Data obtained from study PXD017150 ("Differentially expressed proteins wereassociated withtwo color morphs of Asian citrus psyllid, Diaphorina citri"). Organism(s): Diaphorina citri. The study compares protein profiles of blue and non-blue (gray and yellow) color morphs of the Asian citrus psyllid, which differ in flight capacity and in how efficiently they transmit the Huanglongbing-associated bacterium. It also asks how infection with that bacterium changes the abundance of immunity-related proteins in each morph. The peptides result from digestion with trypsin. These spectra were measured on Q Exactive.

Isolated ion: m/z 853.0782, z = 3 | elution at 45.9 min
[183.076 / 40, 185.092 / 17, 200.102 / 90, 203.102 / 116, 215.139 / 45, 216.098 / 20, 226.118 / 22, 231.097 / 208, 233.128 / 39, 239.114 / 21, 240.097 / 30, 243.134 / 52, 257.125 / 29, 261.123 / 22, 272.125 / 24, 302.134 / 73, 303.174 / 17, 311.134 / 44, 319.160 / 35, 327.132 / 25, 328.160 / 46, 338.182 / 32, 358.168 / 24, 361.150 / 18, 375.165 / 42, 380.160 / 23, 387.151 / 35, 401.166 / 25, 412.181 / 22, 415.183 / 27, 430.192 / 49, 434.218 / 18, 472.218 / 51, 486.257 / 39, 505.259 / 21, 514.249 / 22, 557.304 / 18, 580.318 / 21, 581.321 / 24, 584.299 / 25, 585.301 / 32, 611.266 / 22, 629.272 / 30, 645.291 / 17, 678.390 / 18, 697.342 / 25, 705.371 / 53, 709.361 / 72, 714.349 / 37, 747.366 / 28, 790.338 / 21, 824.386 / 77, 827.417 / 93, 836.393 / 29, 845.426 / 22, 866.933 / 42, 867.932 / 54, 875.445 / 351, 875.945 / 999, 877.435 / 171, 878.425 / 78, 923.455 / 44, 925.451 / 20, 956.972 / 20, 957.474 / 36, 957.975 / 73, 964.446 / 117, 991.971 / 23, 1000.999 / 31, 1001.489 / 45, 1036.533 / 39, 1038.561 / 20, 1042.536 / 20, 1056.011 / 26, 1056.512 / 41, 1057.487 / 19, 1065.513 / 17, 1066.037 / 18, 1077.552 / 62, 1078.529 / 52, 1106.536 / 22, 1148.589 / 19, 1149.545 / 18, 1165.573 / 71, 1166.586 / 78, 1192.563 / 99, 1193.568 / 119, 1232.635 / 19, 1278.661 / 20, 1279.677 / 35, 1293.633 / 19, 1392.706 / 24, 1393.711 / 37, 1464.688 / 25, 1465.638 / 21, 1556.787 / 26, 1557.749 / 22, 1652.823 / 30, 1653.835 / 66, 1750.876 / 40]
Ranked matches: {"TEAQQSYPPYNIELVDENKYR": 0.99}
Molecular formula: C113H169N29O39
Monoisotopic mass: 2556.2132 Da
Precursor mass error: -0.2 ppm
Matched intensity: 34%
From protein: Uncharacterized protein LOC103522857 (LOC103522857, A0A1S3DQC2)
Species: Diaphorina citri
Precursor neutral mass: 2556.213 Da
Residues the ladder does not order: T1-E2, Q5-S6, P9-Y10, N18-K19, Y20-R21
Fragment annotation:
875.445 y14++
231.097 b2+
203.102 a2+
1166.586 y9+ iso1
824.386 y6+
302.134 b3+
957.975 y15++ iso2
709.361 y5+
1165.573 y9+
472.218 internal PPYN
430.192 b4+
328.160 internal AQQ
923.455 y7+
866.933 y14-NH3++
375.165 internal PYN
1056.512 y17-NH3++ iso1
1036.533 y8+
1393.711 y11+ iso1
957.474 y15++ iso1
585.301 internal PPYNI
338.182 y2+
1652.823 y13+
1056.011 y17-NH3++
1392.706 y11+
991.971 y16-NH3++
412.181 b4-H2O+
580.318 y4+
790.338 b7-H2O+
956.972 y15++
1278.661 y10+